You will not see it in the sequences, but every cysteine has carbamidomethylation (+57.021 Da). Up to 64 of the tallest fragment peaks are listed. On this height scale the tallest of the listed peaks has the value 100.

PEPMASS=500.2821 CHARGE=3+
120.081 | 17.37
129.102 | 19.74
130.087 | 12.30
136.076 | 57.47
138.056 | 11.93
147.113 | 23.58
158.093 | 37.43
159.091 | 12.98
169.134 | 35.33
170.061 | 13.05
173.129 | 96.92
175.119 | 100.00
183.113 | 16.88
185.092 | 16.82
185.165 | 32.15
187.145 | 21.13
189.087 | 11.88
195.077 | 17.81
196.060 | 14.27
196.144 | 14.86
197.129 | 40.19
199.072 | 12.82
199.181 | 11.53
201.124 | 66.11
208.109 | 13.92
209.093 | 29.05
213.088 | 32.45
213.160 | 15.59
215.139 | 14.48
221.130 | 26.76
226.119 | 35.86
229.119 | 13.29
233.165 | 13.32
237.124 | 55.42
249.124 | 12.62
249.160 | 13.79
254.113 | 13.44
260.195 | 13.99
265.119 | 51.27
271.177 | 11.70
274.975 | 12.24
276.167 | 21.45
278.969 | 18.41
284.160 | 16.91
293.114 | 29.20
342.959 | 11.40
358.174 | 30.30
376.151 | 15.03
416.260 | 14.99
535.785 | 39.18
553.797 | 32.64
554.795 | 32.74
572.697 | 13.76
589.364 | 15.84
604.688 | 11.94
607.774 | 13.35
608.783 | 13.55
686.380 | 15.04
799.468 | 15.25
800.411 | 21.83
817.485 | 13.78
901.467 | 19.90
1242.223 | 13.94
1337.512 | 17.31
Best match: NKDPVQLDTLSIR
Confidence: fairly high, 90%
Other candidates: -
Formula: C64H111N19O22
Bonds covered: 4 of 12
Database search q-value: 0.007
Protein match: Small nuclear ribonucleoprotein Sm D1 (MGAL_10B054828, A0A8B6FAI5)
Residues: 49-61
Measured neutral mass: 1497.824 Da
Ion assignments:
175.119 → y1
158.093 → y1-NH3
226.119 → b2-NH3
553.797 → b10-H2O 2+
358.174 → b3
589.364 → y5
799.468 → y7-H2O
686.380 → y6-H2O
817.485 → y7
271.177 → y2-NH3

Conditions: The biological material was derived from Mytilus galloprovincialis. Conditions of this sample: material: digestive gland. Protease: trypsin. Mass spectrometer used: LTQ Orbitrap Velos.